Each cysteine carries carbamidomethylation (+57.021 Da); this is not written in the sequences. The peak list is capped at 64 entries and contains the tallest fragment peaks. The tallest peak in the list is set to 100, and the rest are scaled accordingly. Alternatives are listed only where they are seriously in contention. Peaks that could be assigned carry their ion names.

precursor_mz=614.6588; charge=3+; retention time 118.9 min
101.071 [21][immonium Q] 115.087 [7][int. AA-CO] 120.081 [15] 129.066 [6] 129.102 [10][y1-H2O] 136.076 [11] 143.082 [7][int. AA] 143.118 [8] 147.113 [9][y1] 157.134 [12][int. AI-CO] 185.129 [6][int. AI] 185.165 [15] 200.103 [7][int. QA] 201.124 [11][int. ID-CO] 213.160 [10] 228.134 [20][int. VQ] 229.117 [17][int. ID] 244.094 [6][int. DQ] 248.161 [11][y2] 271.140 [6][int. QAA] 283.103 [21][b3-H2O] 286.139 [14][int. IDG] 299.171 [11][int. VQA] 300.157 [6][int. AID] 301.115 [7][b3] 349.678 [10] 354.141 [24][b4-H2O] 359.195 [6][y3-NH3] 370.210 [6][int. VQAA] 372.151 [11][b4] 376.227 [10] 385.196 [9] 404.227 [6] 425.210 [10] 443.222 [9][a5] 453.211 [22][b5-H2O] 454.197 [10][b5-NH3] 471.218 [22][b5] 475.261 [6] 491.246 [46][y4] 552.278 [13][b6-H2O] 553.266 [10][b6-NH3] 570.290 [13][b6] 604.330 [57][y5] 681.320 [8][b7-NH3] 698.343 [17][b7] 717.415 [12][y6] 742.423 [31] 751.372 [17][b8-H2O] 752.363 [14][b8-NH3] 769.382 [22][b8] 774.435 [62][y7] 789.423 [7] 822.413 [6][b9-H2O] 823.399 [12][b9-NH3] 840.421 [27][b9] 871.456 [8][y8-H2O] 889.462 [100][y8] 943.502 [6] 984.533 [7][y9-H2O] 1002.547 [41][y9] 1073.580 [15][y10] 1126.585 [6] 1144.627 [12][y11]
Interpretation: EGNAVVQAAIDGLIDQTK [99%]
Calculated mass: 1840.9531 Da
Mass error: +0.8 ppm
Explained intensity: 83%
Precursor neutral mass: 1840.955 Da

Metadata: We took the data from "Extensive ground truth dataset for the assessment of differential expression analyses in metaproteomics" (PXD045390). Digested with trypsin. Measured on Orbitrap Exploris 480 (HCD).